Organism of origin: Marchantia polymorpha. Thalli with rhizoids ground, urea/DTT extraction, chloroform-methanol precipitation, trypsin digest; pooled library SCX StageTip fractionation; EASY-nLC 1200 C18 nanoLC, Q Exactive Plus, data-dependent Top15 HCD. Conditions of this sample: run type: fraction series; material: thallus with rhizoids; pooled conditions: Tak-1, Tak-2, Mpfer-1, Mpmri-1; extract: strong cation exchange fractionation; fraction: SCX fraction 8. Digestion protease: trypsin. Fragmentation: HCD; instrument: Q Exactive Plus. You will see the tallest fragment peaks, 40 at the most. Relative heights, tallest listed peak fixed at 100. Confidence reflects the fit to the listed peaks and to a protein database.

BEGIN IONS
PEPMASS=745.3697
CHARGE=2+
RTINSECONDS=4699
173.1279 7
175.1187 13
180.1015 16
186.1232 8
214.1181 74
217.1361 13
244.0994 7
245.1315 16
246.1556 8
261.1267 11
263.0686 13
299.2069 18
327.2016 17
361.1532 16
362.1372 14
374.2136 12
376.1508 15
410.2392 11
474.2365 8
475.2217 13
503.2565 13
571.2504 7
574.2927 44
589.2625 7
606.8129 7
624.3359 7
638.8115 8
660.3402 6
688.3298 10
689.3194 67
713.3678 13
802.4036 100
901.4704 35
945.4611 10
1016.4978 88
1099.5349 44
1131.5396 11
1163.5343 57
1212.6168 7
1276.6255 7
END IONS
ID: GGVIM(ox)DVIDAEQAR
How sure: confident, 99%
Competing matches: none in contention
Formula: C61H104N18O23S
Calculated mass: 1488.7242 Da
Precursor error: +0.4 ppm
Share of listed intensity explained: 89%
Bond coverage: 11 of 13
Source protein: pyridoxal 5'-phosphate synthase (glutamine hydrolyzing) (AXG93_2590s1040, A0A176VQC0)
Location: 35-48
Taxon: Marchantia polymorpha
Observed mass: 1488.725 Da
Order not fixed by the main ion series: G1-V3
Matched peaks:
175.1187,y1+
246.1556,y2+
374.2136,y3+
503.2565,y4+
574.2927,y5+
689.3194,y6+
802.4036,y7+
901.4704,y8+
1016.4978,y9+
1163.5343,y10+
1276.6255,y11+
638.8115,y11++
214.1181,b3+
327.2016,b4+
474.2365,b5+
589.2625,b6+
688.3298,b7+
1099.5349,y10-CH4SO+
1212.6168,y11-CH4SO+
606.8129,y11-CH4SO++
410.2392,b5-CH4SO+
571.2504,b6-H2O+
624.3359,b7-CH4SO+
186.1232,a3+
299.2069,a4+
660.3402,a7+
713.3678,prec-CH4SO++
261.1267,IM(ox) internal
263.0686,M(ox)D internal
362.1372,M(ox)DV internal
376.1508,IM(ox)D internal
475.2217,VIM(ox)D internal